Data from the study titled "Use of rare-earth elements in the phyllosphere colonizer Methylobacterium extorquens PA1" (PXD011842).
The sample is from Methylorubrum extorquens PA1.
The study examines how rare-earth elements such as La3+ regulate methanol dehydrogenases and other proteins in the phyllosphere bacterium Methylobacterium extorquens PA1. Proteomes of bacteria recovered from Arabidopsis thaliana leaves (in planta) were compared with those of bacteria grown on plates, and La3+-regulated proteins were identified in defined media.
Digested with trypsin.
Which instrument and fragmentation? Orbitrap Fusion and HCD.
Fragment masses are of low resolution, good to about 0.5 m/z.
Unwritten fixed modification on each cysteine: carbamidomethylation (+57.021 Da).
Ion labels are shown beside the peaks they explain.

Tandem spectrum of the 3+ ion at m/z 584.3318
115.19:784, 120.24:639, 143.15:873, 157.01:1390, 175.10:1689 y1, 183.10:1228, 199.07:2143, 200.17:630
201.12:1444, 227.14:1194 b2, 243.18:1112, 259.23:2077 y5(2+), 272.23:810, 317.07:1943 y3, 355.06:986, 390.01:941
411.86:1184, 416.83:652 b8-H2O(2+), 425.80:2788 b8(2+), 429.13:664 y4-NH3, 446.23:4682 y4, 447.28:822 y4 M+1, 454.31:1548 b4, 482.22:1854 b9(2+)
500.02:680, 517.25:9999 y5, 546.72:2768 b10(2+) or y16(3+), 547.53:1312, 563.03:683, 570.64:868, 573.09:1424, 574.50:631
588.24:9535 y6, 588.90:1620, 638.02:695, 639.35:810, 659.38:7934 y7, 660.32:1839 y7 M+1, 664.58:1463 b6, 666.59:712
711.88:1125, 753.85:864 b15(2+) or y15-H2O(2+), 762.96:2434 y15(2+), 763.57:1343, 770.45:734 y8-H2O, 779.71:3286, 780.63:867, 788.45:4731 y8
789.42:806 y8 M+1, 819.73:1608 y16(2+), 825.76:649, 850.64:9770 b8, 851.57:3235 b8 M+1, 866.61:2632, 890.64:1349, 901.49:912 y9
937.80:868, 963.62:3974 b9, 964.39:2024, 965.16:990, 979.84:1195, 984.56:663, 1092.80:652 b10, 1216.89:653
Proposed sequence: IIARPIDALEAAAEAAR
How sure: very high, 99%
Other candidates: none
Chemical formula: C76H131N23O24
Precursor mass error: -0.1 ppm
Share of listed intensity explained: 67%
Bond coverage: 12 of 16
Order not fixed by the main ion series: A3-R4, P5-I6, D7-A8